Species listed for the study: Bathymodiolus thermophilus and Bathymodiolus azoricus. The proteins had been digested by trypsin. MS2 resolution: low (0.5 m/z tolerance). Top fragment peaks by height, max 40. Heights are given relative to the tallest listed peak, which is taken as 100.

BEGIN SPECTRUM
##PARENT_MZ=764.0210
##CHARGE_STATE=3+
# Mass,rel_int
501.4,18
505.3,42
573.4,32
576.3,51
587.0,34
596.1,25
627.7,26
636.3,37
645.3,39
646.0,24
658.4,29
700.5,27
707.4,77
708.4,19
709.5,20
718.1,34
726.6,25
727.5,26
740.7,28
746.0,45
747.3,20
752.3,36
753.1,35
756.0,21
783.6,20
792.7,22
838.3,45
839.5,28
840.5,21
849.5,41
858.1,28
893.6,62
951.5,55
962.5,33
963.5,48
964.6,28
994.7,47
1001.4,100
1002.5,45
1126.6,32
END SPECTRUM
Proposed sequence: GETEKLPSFNSVYMMADSGAR
Confidence: fairly confident, 90%
Other contenders: none
PTMs: none
Chemical formula: C97H152N26O34S2
Precursor error: +0.3 ppm
Share of listed intensity explained: 49%
Bond coverage: 8 of 20
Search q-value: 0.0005
Precursor neutral mass: 2289.041 Da
Explained peaks:
505.3  y(5)+
576.3  y(6)+
707.4  y(7)+
838.3  y(8)+
1001.4  y(9)+
501.4  y(9)++
658.4  b(6)+
596.1  b(11)++
645.3  b(12)++
792.7  b(14)++
858.1  b(15)++
893.6  b(16)++
994.7  b(18)++
783.6  b(14)-H2O++
708.4  y(7)+ isotope
839.5  y(8)+ isotope
1002.5  y(9)+ isotope